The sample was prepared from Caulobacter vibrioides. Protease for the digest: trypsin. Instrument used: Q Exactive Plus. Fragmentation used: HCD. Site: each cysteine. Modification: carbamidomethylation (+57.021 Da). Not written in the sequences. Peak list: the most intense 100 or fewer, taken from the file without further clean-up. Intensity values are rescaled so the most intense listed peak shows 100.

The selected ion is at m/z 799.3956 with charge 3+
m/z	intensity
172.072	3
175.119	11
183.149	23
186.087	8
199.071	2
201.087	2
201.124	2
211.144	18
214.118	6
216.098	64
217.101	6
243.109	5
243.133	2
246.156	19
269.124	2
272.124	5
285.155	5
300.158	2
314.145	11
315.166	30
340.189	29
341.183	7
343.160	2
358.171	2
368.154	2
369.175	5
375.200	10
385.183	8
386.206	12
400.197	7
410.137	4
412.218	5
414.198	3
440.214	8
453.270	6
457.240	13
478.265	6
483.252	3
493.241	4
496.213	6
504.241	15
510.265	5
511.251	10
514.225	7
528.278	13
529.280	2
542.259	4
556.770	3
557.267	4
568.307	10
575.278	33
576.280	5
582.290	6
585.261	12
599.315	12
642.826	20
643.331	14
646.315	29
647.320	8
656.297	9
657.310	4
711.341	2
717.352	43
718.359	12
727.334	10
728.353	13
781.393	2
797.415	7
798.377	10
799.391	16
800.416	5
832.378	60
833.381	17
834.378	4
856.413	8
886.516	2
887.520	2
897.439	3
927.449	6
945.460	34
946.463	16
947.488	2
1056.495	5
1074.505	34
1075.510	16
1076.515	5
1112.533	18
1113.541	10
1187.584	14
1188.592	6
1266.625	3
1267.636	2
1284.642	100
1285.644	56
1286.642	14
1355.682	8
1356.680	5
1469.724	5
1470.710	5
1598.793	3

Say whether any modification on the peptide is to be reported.
The answer is no.

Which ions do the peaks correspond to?
y1 (175.119); y2 (246.156); y3 (375.200); y4 (504.241); y5 (575.278); y6 (646.315); y7 (717.352); y8 (832.378); y9 (945.460); y10 (1074.505); y11 (1187.584); y12 (1284.642); y12^2+ (642.826); y13 (1355.682); y14 (1469.724); b2 (216.098); b3 (315.166); b4 (386.206); b5 (457.240); b6 (528.278); b7 (599.315); b8 (728.353); b10 (856.413); b11 (927.449); b13 (1112.533); y3-NH3 (358.171); y5-H2O (557.267); y10-H2O (1056.495); y12-H2O (1266.625); b2-NH3 (199.071); b4-NH3 (369.175); b5-NH3 (440.214); b6-H2O (510.265); b6-NH3 (511.251); b7-NH3 (582.290); parent^3+ (799.391); PL-CO internal (183.149); AN internal (186.087); AE internal (201.087); PL internal (211.144); NV internal (214.118); GAN internal (243.109); LE internal (243.133); AAE internal (272.124); NVA internal (285.155); IDA internal (300.158); AGAN internal (314.145); PLE internal (340.189); AAAE internal (343.160); PLEI internal (453.270); b2 isotope (217.101); b6 isotope (529.280); y5 isotope (576.280); y12^2+ isotope (643.331); y6 isotope (647.320); y7 isotope (718.359); y8 isotope (833.381); y8 2nd isotope (834.378); y9 isotope (946.463); y10 isotope (1075.510); y10 2nd isotope (1076.515); b13 isotope (1113.541); y11 isotope (1188.592); y12-H2O isotope (1267.636); y12 isotope (1285.644); y12 2nd isotope (1286.642); y13 isotope (1356.680)

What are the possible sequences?
#1 TNVAAAAEAGANAPLEIDAAAEEAR, 99%